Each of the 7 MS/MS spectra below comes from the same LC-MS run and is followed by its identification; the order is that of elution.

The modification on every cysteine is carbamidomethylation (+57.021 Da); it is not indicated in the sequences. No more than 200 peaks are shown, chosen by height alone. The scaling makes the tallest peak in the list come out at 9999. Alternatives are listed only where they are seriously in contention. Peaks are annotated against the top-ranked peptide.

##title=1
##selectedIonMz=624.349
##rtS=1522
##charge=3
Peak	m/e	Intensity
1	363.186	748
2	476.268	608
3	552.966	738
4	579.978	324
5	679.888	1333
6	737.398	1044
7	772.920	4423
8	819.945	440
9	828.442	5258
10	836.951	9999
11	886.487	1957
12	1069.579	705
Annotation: 363.19: y3 +SEK, 476.27: y4 +L, 679.89: y11²⁺, 737.40: y12²⁺ +D, 772.92: y13²⁺ +A, 836.95: y14²⁺ +Q, 886.49: y15²⁺ +V, 828.44: y14-NH3²⁺
Best candidate: VVQADEENRKLILSEK 90%
Mods: none; Chemical formula: C80H139N23O28; Residues whose order the peaks leave open: E6-I12, S14-K16

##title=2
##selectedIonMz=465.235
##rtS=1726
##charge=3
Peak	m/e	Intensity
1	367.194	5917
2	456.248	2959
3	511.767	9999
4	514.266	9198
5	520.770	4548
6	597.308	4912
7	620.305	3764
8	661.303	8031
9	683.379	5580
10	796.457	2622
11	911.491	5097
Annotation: 367.19: y3 +YGK, 514.27: y4 +F, 661.30: y5 +M(ox), 620.31: b5
Best candidate: AKYEQLM(ox)FYGK 90%
Mods: oxidation on M7; Chemical formula: C65H96N14O18S; Residues whose order the peaks leave open: A1-Q5, Y9-K11

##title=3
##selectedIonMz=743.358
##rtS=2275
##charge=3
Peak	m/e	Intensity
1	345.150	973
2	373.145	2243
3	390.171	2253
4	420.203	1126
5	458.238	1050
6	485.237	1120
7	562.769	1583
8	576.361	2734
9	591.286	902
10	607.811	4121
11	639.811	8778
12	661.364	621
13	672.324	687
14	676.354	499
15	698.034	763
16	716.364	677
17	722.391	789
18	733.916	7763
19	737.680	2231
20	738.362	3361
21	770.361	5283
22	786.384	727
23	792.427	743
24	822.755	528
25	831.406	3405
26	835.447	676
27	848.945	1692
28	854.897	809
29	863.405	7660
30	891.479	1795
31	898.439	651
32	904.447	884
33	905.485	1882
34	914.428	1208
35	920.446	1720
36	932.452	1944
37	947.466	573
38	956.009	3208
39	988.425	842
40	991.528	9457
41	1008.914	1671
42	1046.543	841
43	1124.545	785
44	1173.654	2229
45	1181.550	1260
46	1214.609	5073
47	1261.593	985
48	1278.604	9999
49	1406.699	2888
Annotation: 898.44: y7, 1124.55: y9 +PE, 562.77: y9²⁺, 1181.55: y10 +G, 591.29: y10²⁺, 1278.60: y11 +P, 639.81: y11²⁺, 770.36: y14²⁺ +GGF, 863.41: y15²⁺ +W, 390.17: b3 +QNF, 932.45: b16²⁺, 1214.61: y11-CH4SO, 1261.59: y11-NH3, 607.81: y11-CH4SO²⁺, 738.36: y14-CH4SO²⁺, 831.41: y15-CH4SO²⁺, 854.90: y15-NH3²⁺, 373.15: b3-NH3, 672.32: b5-NH3, 737.68: precursor-NH3³⁺
Best candidate: QNFIWGGFPGPEKEFEM(ox)AK 90%
Mods: oxidation on M17; Chemical formula: C104H146N24O29S; Residues whose order the peaks leave open: Q1-F3, G6-F8, P11-E12, K13-E16, M17-K19

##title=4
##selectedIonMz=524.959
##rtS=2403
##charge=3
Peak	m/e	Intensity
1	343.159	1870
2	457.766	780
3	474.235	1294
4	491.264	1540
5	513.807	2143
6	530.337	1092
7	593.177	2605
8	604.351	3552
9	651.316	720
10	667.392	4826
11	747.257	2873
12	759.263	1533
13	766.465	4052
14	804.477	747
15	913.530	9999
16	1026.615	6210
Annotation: 530.34: y4, 667.39: y5 +H, 766.47: y6 +V, 913.53: y7 +F, 1026.62: y8 +I, 513.81: y8²⁺
Best candidate: GFDNIIFVHIREI 90%
Mods: none; Chemical formula: C74H113N19O19; Residues whose order the peaks leave open: G1-I5, I10-I13

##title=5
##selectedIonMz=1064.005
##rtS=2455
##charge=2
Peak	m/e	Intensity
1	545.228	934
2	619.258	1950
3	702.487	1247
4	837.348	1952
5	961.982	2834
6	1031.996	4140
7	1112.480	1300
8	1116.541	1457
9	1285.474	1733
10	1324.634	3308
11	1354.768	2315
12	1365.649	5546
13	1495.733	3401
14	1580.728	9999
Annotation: 619.26: y6, 837.35: b7, 1112.48: b9 +KM(ox), 1324.63: b11 +LV, 961.98: b17²⁺
Best candidate: DTRGDYEKM(ox)LVALLGEDDA 90%
Mods: oxidation on M9; Chemical formula: C89H143N23O35S; Residues whose order the peaks leave open: D1-E7, K8-M9, L10-V11, A12-L13, L14-D17, D18-A19

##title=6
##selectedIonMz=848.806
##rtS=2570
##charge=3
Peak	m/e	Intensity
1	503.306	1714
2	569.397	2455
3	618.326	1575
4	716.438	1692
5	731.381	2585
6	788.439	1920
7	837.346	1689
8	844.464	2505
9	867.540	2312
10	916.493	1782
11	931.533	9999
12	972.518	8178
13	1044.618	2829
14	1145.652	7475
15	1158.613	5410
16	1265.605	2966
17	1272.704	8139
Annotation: 569.40: y5, 716.44: y6 +M(ox), 931.53: y8 +TN, 1044.62: y9 +I, 1145.65: y10 +T, 731.38: b6, 844.46: b7 +I, 972.52: b8 +Q, 1158.61: b9 +W, 867.54: y8-CH4SO, 1272.70: precursor²⁺
Best candidate: TLSWKDIQWLQTITNM(ox)PILVK 90%
Mods: oxidation on M16; Chemical formula: C118H190N28O32S; Residues whose order the peaks leave open: T1-D6, L10-Q11, T14-N15, P17-K21

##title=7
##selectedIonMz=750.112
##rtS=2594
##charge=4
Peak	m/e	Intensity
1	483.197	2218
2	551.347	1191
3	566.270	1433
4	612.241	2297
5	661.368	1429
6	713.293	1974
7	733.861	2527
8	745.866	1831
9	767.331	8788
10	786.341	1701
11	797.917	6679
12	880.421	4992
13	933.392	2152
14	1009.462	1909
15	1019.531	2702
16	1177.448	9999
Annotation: 566.27: y4, 767.33: y6 +SN, 880.42: y7 +L, 1009.46: y8 +E, 733.86: y12²⁺, 797.92: y13²⁺ +K, 483.20: b4, 612.24: b5 +E, 713.29: b6 +T, 933.39: b8 +YG, 1177.45: b10 +ED, 745.87: precursor-NH3⁴⁺
Best candidate: (pyro)-QAYHETYGEDLLKTLDKELSNDFER 90%
Mods: cyclisation to pyroglutamate on the N-terminus; Chemical formula: C132H197N33O47; Residues whose order the peaks leave open: Q1-H4, Y7-G8, E9-D10, T14-K17, S20-N21, D22-R25

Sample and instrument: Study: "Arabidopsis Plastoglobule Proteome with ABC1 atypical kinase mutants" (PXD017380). Species: Arabidopsis thaliana. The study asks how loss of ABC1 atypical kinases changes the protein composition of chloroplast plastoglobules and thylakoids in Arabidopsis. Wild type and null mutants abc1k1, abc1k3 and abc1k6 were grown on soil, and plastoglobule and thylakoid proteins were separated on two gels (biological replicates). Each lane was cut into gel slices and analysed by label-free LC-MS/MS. Recorded for this sample: strain: Col-0; time: 2.5 weeks growth; medium: soil, 16 hour photoperiod. Proteolytic enzyme: trypsin. Spectra from Q Exactive.